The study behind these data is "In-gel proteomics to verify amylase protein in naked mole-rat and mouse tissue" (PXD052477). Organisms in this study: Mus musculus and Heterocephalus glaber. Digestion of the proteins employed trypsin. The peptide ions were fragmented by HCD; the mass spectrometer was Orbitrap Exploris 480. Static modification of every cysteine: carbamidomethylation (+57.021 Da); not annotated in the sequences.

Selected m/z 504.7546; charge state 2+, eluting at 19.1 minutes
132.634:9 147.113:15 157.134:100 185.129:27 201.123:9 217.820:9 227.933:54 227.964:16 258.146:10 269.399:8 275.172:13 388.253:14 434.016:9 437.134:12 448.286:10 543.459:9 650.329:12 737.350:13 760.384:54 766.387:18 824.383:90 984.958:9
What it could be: {"ALSSM[+15.9949]DLQK": 0.99}
Calculated monoisotopic mass: 1007.4957 Da
Mass error: -1.1 ppm
Matched intensity: 69%
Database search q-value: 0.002
Residues whose order the peaks leave open: A1-L2, S4-D6
Marked peaks: {"147.11": "y1", "157.13": "a2", "185.13": "b2", "201.12": "int. LS", "258.15": "y2-NH3", "275.17": "y2", "388.25": "y3", "437.13": "int. SSM[+15.9949]D", "737.35": "y6", "760.38": "y7-CH4SO", "824.38": "y7"}